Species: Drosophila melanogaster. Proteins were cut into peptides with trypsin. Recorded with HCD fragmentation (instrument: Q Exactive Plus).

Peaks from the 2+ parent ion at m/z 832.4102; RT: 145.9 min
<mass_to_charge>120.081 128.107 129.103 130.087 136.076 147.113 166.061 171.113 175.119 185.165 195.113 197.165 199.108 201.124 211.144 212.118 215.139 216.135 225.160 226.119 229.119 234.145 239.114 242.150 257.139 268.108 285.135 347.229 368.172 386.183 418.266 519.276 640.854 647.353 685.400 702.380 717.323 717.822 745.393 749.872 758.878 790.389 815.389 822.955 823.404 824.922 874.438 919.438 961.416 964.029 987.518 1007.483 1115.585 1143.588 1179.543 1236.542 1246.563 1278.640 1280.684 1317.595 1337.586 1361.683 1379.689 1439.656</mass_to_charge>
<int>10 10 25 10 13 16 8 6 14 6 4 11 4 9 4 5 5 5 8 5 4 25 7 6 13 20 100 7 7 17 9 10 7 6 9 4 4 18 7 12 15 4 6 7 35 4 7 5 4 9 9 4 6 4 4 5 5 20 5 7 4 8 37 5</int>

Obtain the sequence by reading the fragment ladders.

The neutral mass of the precursor (m/z 832.4102, 2+) is 1662.806 Da.

y series, read from the C-terminus, beginning at water plus a proton (19.018):
y1 147.113: +128.095 = K
y2 234.145: +87.032 = S
y3 347.229: +113.084 = L/I
y4 418.266: +71.037 = A
y6 745.393: +327.127 = a mass that would fit C(+125.05) + V
y7 874.438: +129.045 = E
y8 987.518: +113.080 = L/I
y9 1115.585: +128.067 = Q
y10 1278.640: +163.055 = Y
y11 1379.689: +101.049 = T
Whole peptide (MH+) minus the last y ion: 284.12 = a mass that would fit F + H

b series from the N-terminal end, starting value H+ (1.007):
b2 285.135: +284.128 = a mass that would fit F + H
b3 386.183: +101.048 = T
b 790.389: +404.206 = a gap of unknown composition
b 919.438: +129.049 = E
b 1246.563: +327.125 = a mass that would fit C(+125.05) + V
b 1317.595: +71.032 = A
From the end of the b ladder to the whole peptide (MH+, less water): 328.21 = a gap of unknown composition

Result: [gap 284.128]TYQLE[gap 327.125]ALSK, incomplete where a mass is shown. Read L as L or I.

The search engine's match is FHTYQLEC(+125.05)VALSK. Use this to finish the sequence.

FH accounts for the 284.128 gap (calc. 284.127).
C(+125.05)V accounts for the 327.125 gap (calc. 327.125).
Total: 1662.808 Da calculated, 1662.806 Da from the precursor.

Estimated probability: 0.99
Peak labels: imm(F) at 120.081; y1-H2O at 129.103; y1-NH3 at 130.087; imm(Y) at 136.076; y1 at 147.113; int. VA at 171.113; int. LS at 201.124; y2-H2O at 216.135; y2 at 234.145; int. HT at 239.114; int. QL at 242.150; a2 at 257.139; b2 at 285.135; y3 at 347.229; b3-H2O at 368.172; b3 at 386.183; y4 at 418.266; y6 at 745.393; y12-H2O²⁺ at 749.872; y12²⁺ at 758.878; b6 at 790.389; precursor-H2O²⁺ at 823.404; y7 at 874.438; b7 at 919.438; y8 at 987.518; y9 at 1115.585; b9 at 1246.563; y10 at 1278.640; b10 at 1317.595; y11-H2O at 1361.683; y11 at 1379.689